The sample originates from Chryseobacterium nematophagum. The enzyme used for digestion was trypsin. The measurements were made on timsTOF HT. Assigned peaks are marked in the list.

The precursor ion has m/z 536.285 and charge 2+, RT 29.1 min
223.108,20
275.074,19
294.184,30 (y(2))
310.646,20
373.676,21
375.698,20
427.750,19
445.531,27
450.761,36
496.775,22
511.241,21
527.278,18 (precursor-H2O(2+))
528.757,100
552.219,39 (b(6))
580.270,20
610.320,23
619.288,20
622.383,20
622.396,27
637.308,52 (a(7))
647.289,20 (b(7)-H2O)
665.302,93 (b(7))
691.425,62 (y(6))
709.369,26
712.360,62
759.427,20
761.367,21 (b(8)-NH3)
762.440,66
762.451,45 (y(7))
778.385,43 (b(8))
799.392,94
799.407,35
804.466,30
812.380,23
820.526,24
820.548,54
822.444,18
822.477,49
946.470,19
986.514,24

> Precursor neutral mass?
M = (m/z − 1.00728) × 2 = 1070.555 Da.

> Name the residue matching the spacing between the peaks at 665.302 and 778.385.
gap=113.083; residue=leucine or isoleucine (L/I); residue mass=113.084

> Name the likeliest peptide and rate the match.
GDHAGNLIFK
Estimated confidence: 99%
Alternative assignments: none close

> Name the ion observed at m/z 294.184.
The signal at m/z 294.184 is annotated y(2): the last 2 residues (FK), charge 1+.

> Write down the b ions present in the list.
b6, b7 and b8.

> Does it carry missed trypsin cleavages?
It has none.

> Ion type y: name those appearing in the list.
y2, y6 and y7.